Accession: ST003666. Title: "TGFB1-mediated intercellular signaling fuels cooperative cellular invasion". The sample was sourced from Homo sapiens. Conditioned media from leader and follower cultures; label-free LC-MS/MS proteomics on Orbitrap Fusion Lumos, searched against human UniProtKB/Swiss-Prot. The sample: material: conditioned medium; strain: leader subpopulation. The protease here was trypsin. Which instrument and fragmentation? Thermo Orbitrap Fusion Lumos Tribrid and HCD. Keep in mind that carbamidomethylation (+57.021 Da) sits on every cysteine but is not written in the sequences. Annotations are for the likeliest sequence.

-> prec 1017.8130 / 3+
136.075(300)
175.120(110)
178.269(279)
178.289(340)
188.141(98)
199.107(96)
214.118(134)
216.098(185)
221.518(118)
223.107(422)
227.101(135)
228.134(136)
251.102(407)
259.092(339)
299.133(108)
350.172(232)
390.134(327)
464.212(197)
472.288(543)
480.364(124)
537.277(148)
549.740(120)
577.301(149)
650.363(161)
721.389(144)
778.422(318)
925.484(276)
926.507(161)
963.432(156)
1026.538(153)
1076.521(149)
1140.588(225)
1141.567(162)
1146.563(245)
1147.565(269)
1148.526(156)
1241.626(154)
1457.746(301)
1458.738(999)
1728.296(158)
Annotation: 175.120 is y1; 537.277 is y4; 650.363 is y5; 721.389 is y6; 778.422 is y7; 925.484 is y8; 1026.538 is y9; 1140.588 is y10; 1241.626 is y11; 259.092 is b2; 390.134 is b3; 464.212 is internal-TNTF; 136.075 is immonium Y
Rank 1: EEMIVATSQTSQYGGDLTNTFGAIQYAR (confidence 90%)
Mass error: -3.9 ppm | Cleavages seen: 11 of 27 | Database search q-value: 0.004 | Organism: Homo sapiens | Observed mass: 3050.417 Da